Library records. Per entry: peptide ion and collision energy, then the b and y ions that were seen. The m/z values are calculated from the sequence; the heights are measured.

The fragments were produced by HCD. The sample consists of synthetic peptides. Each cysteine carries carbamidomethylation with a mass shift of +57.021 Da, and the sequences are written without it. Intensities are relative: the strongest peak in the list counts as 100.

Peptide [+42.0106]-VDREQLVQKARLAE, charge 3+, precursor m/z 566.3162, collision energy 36
148.060  9% (y1)
207.111  1% (b3²⁺)
219.098  4% (y2)
257.113  1% (b2)
335.661  6% (b5²⁺)
344.211  4% (y6²⁺)
392.203  2% (b6²⁺)
408.240  2% (y7²⁺)
413.214  5% (b3)
457.775  3% (y8²⁺)
488.283  8% (y4)
542.257  16% (b4)
559.320  46% (y5)
605.333  2% (b10²⁺)
670.315  100% (b5)
683.383  4% (b11²⁺)
687.415  62% (y6)
720.918  2% (y12²⁺)
775.444  3% (b13²⁺)
778.431  10% (y13²⁺)
783.400  82% (b6)
815.473  80% (y7)
882.468  26% (b7)
914.542  19% (y8)
1010.527  6% (b8)
1027.626  4% (y9)

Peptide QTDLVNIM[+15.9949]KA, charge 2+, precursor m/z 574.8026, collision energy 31
218.150  57% (y2)
230.114  12% (b2)
365.185  62% (y3)
458.225  10% (b4)
478.269  24% (y4)
592.312  100% (y5)
691.381  75% (y6)
804.465  19% (y7)
919.492  39% (y8)
1020.539  15% (y9)

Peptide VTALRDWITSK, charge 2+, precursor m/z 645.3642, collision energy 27
147.113  37% (y1)
201.123  15% (b2)
234.145  72% (y2)
335.193  88% (y3)
421.730  5% (b7²⁺)
448.277  7% (y4)
453.246  5% (y7²⁺)
528.795  6% (b9²⁺)
545.306  14% (y9²⁺)
595.830  36% (y10²⁺)
634.356  34% (y5)
656.373  44% (b6)
749.383  6% (y6)
842.452  30% (b7)
955.536  100% (b8)
1056.584  75% (b9)
1089.605  21% (y9)
1143.616  40% (b10)

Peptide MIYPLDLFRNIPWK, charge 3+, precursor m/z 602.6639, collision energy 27
147.113  2% (y1)
245.132  25% (b2)
408.195  3% (b3)
430.245  11% (y3)
537.316  2% (y8²⁺)
594.830  1% (y9²⁺)
651.372  3% (y10²⁺)
699.898  63% (y11²⁺)
781.430  100% (y12²⁺)
837.972  14% (y13²⁺)